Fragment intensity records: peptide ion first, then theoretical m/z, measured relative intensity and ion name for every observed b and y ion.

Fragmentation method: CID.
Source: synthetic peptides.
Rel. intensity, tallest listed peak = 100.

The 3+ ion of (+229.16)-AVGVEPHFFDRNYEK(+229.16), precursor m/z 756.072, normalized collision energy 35
BEGIN PEAKS
[301.207,11] b1
[376.276,25] y1
[400.276,14] b2
[457.297,7] b3
[460.264,9] b7++
[469.766,66] y5++
[505.318,7] y2
[527.280,2] y6++
[533.798,7] b8++
[556.366,9] b4
[600.814,7] y7++
[664.845,7] b10++
[668.382,9] y3
[674.348,9] y8++
[685.408,59] b5
[742.896,11] b11++
[782.461,23] b6
[791.404,100] y10++
[799.917,9] b12++
[855.925,7] y11++
[881.449,5] b13++
[905.460,9] y12++
[933.970,14] y13++
[938.526,9] y5
[945.970,32] b14++
[983.505,14] y14++
[1066.588,2] b8
[1328.684,18] b10
END PEAKS

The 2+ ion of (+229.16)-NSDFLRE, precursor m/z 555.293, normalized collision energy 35
BEGIN PEAKS
[304.162,2] y2
[344.213,4] b1
[417.246,6] y3
[431.245,2] b2
[481.766,38] b6++
[546.272,100] b3
[564.314,64] y4
[679.341,2] y5
[693.341,20] b4
[766.373,5] y6
[806.425,16] b5
END PEAKS

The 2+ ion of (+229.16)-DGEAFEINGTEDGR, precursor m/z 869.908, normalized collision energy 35
BEGIN PEAKS
[345.197,39] b1
[347.167,14] y3
[374.665,2] y7++
[402.219,12] b2
[476.210,3] y4
[531.261,58] b3
[577.258,3] y5
[602.298,36] b4
[634.279,17] y6
[748.322,26] y7
[749.367,46] b5
[878.409,64] b6
[990.449,24] y9
[991.493,51] b7
[1105.536,32] b8
[1137.517,25] y10
[1162.558,8] b9
[1208.554,46] y11
[1263.605,8] b10
[1337.597,3] y12
[1392.648,18] b11
[1394.618,48] y13
[1507.675,100] b12
[1564.696,9] b13
END PEAKS

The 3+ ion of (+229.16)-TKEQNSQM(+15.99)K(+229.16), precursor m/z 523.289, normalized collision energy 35
BEGIN PEAKS
[230.160,6] b2++
[262.159,3] y2++
[294.681,2] b3++
[326.189,13] y3++
[358.711,5] b4++
[369.704,22] y4++
[376.276,43] y1
[415.732,12] b5++
[426.726,19] y5++
[459.313,100] b2
[490.755,19] y6++
[555.277,5] y7++
[588.355,32] b3
[596.795,13] b8++
[651.370,24] y3
[716.414,26] b4
[738.402,13] y4
[830.457,16] b5
[852.445,5] y5
[917.489,6] b6
END PEAKS

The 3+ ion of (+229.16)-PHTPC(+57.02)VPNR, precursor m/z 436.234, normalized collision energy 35
BEGIN PEAKS
[175.119,13] y1
[193.611,2] y3++
[232.645,13] b2++
[243.145,2] y4++
[283.168,36] b3++
[289.162,3] y2
[323.160,6] y5++
[327.223,2] b1
[331.695,20] b4++
[371.687,100] y6++
[386.215,45] y3
[411.710,19] b5++
[422.211,83] y7++
[461.244,9] b6++
[464.282,36] b2
[485.283,21] y4
[490.740,4] y8++
[509.771,1] b7++
[565.330,48] b3
[566.792,19] b8++
[645.314,14] y5
[742.366,31] y6
[843.414,18] y7
END PEAKS

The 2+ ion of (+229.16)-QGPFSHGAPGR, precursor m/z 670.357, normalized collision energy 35
BEGIN PEAKS
[229.130,3] y5++
[232.140,2] y2
[297.659,2] y6++
[329.193,27] y3
[341.175,3] y7++
[358.229,43] b1
[400.230,8] y4
[414.709,10] y8++
[415.250,26] b2
[442.235,8] b6++
[457.252,30] y5
[463.236,5] y9++
[470.746,29] b7++
[491.746,14] y10++
[506.264,26] b8++
[512.303,3] b3
[554.790,6] b9++
[583.301,13] b10++
[594.311,23] y6
[659.371,16] b4
[681.343,12] y7
[746.403,21] b5
[828.411,5] y8
[883.462,24] b6
[925.464,34] y9
[940.484,22] b7
[982.485,100] y10
[1011.521,78] b8
[1108.574,2] b9
[1165.595,16] b10
END PEAKS

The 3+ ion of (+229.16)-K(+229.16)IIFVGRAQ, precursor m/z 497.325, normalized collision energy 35
BEGIN PEAKS
[147.076,3] y1
[218.114,5] y2
[294.218,55] b1++
[339.190,1] y6++
[350.760,95] b2++
[374.215,2] y3
[407.302,100] b3++
[431.236,45] y4
[452.274,2] y8++
[480.836,67] b4++
[530.305,75] y5
[558.881,41] b6++
[587.428,7] b1
[636.931,2] b7++
[672.450,8] b8++
[677.373,74] y6
[700.512,4] b2
[790.457,30] y7
[813.596,3] b3
[903.541,17] y8
[960.665,2] b4
END PEAKS

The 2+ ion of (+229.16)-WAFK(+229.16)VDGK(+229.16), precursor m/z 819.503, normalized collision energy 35
BEGIN PEAKS
[376.276,4] y1
[416.250,9] b1
[433.297,81] y2
[487.287,7] b2
[502.829,2] y5++
[545.844,1] b5++
[548.324,8] y3
[576.363,4] y6++
[603.358,51] b6++
[611.882,9] y7++
[631.869,1] b7++
[634.355,5] b3
[647.393,9] y4
[991.613,11] b4
[1004.650,8] y5
[1090.681,9] b5
[1151.719,11] y6
[1205.708,100] b6
[1222.756,15] y7
[1262.730,2] b7
END PEAKS

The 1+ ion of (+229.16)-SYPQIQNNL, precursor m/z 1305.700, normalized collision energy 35
BEGIN PEAKS
[480.266,36] b2
[488.246,2] y4
[577.318,4] b3
[601.330,5] y5
[705.377,72] b4
[818.461,83] b5
[826.442,94] y7
[946.520,78] b6
[989.505,41] y8
[1060.562,63] b7
[1174.605,100] b8
END PEAKS

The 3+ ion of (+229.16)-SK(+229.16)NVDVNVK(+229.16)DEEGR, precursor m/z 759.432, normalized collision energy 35
BEGIN PEAKS
[232.140,5] y2
[361.183,7] y3
[394.755,2] b3++
[444.289,3] b4++
[481.759,2] y6++
[490.226,28] y4
[501.803,14] b5++
[531.293,2] y7++
[551.337,2] b6++
[588.315,7] y8++
[605.253,3] y5
[608.359,5] b7++
[637.849,100] y9++
[657.893,2] b8++
[674.460,2] b2
[695.362,4] y10++
[744.896,6] y11++
[788.503,17] b3
[801.918,2] y12++
[836.522,4] b9++
[887.571,3] b4
[894.035,45] b10++
[958.556,16] b11++
[962.510,2] y6
[980.547,1] y13++
[1002.598,70] b5
[1023.078,38] b12++
[1051.589,16] b13++
[1061.579,32] y7
[1101.667,2] b6
[1175.622,5] y8
[1215.710,3] b7
[1274.690,6] y9
[1314.778,1] b8
END PEAKS

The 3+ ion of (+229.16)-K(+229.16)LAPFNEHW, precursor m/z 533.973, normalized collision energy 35
BEGIN PEAKS
[205.097,3] y1
[294.218,3] b1++
[342.156,8] y2
[350.760,6] b2++
[386.278,26] b3++
[434.805,1] b4++
[450.704,9] y7++
[507.246,1] y8++
[508.339,9] b5++
[565.360,21] b6++
[629.882,100] b7++
[698.411,35] b8++
[700.512,1] b2
[771.549,3] b3
[829.363,5] y6
[1258.756,1] b7
END PEAKS

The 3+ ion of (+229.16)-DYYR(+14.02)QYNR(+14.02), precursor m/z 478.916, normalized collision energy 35
BEGIN PEAKS
[189.135,8] y1
[303.178,3] y2
[345.197,36] b1
[382.712,2] y5++
[421.224,14] b4++
[464.243,6] y6++
[466.241,11] y3
[485.253,4] b5++
[508.260,16] b2
[545.775,100] y7++
[566.785,9] b6++
[594.299,20] y4
[623.806,50] b7++
[671.324,15] b3
END PEAKS

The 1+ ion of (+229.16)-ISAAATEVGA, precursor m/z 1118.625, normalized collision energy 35
BEGIN PEAKS
[343.254,3] b1
[430.286,5] b2
[501.323,9] b3
[572.361,19] b4
[643.398,25] b5
[744.445,21] b6
[776.378,2] y9
[873.488,87] b7
[972.556,100] b8
[1029.578,29] b9
END PEAKS

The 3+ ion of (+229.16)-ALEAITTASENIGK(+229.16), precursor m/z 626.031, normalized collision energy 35
BEGIN PEAKS
[330.716,3] y4++
[376.276,12] y1
[433.297,100] y2
[546.381,10] y3
[614.371,27] b4
[660.424,12] y4
[727.455,10] b5
[789.467,3] y5
[828.503,3] b6
[876.499,5] y6
[929.551,2] b7
[1000.588,7] b8
[1087.620,2] b9
END PEAKS